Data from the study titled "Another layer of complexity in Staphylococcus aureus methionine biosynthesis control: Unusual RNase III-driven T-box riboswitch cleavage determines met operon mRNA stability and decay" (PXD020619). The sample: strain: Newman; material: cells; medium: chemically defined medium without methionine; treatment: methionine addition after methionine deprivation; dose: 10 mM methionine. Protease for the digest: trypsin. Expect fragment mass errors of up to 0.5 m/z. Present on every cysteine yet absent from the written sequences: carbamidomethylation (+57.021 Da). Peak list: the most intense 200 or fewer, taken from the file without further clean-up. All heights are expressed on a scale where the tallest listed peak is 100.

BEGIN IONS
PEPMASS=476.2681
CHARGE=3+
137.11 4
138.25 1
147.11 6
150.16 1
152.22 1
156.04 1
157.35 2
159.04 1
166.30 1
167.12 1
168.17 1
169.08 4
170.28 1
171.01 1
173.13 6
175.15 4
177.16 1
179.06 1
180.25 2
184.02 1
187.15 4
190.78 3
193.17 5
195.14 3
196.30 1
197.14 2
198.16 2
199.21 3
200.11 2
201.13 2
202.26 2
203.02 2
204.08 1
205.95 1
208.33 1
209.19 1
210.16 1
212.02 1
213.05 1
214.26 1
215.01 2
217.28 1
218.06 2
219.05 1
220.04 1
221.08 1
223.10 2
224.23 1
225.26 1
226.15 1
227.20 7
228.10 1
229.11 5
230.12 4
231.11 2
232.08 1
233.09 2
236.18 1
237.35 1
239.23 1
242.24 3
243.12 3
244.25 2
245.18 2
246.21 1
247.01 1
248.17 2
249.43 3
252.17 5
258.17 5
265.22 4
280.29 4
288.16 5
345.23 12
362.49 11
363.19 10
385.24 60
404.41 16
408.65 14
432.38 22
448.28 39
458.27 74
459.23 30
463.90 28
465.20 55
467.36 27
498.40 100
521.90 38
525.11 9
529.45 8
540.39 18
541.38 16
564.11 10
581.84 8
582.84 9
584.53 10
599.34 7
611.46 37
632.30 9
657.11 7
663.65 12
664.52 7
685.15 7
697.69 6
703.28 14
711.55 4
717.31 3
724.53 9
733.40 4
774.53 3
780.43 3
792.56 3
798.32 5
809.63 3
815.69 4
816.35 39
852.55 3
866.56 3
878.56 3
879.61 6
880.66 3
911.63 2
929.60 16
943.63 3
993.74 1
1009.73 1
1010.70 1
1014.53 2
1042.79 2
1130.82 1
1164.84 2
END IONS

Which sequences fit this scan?
GDDSVTQLILPIR
Estimated confidence: confident
Competing matches: none found

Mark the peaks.
173.13 b2
175.15 y1
193.17 y3++
363.19 y6++
385.24 y3
408.65 b8++
465.20 b9++
498.40 y4
521.90 b10++
611.46 y5
703.28 b7
724.53 y6
816.35 b8
852.55 y7
929.60 b9

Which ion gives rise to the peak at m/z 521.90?
Ion b10++ is the peak at m/z 521.90: the first 10 residues (GDDSVTQLIL), charge 2+.

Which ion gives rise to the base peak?
The ion y4 accounts for m/z 498.40: the last 4 residues (LPIR), charge 1+.